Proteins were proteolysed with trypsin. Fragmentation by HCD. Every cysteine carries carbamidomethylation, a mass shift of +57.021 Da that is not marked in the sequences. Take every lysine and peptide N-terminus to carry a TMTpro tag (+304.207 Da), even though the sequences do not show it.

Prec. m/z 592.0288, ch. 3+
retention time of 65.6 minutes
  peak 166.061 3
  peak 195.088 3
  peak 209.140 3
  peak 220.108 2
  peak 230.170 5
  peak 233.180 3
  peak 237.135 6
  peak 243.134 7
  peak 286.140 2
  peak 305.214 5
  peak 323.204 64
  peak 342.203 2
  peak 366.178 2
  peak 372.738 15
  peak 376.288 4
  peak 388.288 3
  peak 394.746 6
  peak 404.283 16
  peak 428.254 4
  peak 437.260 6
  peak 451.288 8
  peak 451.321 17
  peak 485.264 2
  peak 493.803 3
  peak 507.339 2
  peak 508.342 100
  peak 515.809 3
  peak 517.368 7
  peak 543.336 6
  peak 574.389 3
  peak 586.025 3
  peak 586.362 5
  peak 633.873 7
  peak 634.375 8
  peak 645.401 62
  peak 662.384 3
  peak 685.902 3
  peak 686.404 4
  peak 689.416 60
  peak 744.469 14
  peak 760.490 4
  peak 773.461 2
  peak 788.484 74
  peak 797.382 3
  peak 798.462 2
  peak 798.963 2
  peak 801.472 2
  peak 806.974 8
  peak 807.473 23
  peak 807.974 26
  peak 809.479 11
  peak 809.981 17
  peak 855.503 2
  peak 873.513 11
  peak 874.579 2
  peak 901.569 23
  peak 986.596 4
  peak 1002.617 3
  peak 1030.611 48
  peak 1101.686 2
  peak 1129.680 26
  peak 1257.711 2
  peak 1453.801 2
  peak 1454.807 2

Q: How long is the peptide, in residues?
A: Peptide length = 11 residues.

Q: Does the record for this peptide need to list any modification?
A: No, there is none to report.

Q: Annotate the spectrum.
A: 195.09 internal-HG, 209.14 internal-VH-CO, 237.14 internal-VH, 243.13 internal-IE, 286.14 internal-LGD, 305.21 tag ion, 323.20 y3++, 342.20 internal-VIE, 366.18 internal-EVH, 372.74 y4++, 376.29 a1+, 404.28 b1+, 428.25 y5-H2O++, 437.26 y5++, 451.32 y1+, 493.80 y6++, 508.34 y2+, 517.37 b2+, 543.34 y7++, 574.39 b3+, 586.03 parent-H2O+++, 586.36 parent-H2O+++ isotope, 633.87 b9++, 634.38 b9++ isotope, 645.40 y3+, 662.38 b10++, 685.90 y10++, 686.40 y10++ isotope, 689.42 b4+, 744.47 y4+, 760.49 a5+, 788.48 b5+, 855.50 y5-H2O+, 873.51 y5+, 901.57 b6+, 986.60 y6+, 1002.62 a7+, 1030.61 b7+, 1101.69 a8+, 1129.68 b8+, 1257.71 y9+

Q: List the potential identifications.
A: VLGDVIEVHGK (0.99)

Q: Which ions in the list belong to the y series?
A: y1, y2, y3, y4, y5, y6, y7, y9 and y10.

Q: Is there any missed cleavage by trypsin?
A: None present.

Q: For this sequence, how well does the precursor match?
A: Against the calculated m/z of 592.0288, the error is 0.0 ppm.

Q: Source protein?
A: Alpha-crystallin B chain (Cryab, P23927), residues 93 to 103.